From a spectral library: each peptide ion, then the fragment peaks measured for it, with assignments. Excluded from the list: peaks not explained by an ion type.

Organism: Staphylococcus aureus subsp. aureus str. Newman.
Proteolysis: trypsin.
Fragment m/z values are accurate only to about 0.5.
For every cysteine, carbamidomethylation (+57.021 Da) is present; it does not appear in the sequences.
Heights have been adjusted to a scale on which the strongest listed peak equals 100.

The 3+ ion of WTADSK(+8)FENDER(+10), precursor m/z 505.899
185.14 7 y1
260.10 3 a2
288.13 8 b2
314.20 18 y2
341.19 3 b3-H2O
487.62 36 b8 2+
579.38 14 y9 2+
593.13 15 b10-H2O 2+ or b10-NH3 2+
614.83 100 y10 2+
665.31 37 y11 2+
819.45 5 y6
Reliability: 99%